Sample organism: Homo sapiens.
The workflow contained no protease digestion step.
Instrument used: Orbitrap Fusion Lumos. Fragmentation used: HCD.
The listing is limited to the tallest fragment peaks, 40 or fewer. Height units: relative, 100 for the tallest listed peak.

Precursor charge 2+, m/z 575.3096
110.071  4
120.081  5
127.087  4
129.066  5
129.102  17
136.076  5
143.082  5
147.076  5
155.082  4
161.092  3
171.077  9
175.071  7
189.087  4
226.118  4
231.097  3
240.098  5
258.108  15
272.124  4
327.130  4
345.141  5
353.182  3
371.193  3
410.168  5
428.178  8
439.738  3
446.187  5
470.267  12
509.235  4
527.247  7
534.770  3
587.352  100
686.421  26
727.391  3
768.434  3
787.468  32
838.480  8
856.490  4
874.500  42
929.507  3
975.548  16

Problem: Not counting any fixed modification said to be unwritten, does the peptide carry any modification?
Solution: No, there is none to report.

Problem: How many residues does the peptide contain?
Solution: Its length is 11 residues.

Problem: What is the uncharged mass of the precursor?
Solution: It is 1148.605 Da, since (m/z − 1.00728) × 2 gives that value.

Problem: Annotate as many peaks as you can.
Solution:
a2 147.076
internal-ST-CO 161.092
internal-ST-H2O 171.077
b2 175.071
internal-ST 189.087
b3-H2O 258.108
b4-H2O 345.141
b5-H2O 446.187
y5 587.352
y6 686.421
y7 787.468
y8-H2O 856.490
y8 874.500
b9 929.507
y9 975.548

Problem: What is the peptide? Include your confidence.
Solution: SSTSTVPRITT 99%

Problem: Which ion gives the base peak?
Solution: m/z 587.352 is labelled y5, which refers to the last 5 residues (PRITT), charge 1+.

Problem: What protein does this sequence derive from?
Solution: Electron transfer flavoprotein-ubiquinone oxidoreductase, mitochondrial (ETFDH, Q16134), residues 34 to 44.

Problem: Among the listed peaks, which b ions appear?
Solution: b2 and b9.